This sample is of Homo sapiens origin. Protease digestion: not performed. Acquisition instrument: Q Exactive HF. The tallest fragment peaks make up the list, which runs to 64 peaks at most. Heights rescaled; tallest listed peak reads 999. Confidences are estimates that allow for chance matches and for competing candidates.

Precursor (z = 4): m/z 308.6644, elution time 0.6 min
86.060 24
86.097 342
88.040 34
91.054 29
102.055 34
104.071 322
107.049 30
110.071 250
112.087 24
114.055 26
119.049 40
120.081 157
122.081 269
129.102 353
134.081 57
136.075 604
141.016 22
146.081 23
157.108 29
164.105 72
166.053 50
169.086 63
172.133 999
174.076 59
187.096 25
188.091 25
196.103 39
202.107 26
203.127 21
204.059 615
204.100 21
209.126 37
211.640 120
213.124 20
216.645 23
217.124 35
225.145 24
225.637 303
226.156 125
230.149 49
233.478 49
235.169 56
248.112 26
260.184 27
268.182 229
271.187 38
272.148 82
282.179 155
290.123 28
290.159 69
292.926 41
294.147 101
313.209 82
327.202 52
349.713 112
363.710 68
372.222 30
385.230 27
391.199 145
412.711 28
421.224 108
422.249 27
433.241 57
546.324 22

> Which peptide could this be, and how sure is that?
RRHLYDPKM[Oxidation]
How sure: firm, 99%

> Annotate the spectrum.
136.075: Y immonium, 86.097: L/I immonium, 225.637: b3(2+), 110.071: H immonium, 282.179: b4(2+), 391.199: y3, 421.224: b6(2+), 294.147: y2, 313.209: b2, 164.105: y3-64(2+), 363.710: b5(2+), 433.241: b3-17, 327.202: y3-64, 166.053: y1, 230.149: y2-64, 196.103: y3(2+), 217.124: b3-17(2+), 88.040: D immonium, 102.055: y1-64, 157.108: b2(2+), 412.711: b6-17(2+), 112.087: R-17 immonium, 546.324: b4-17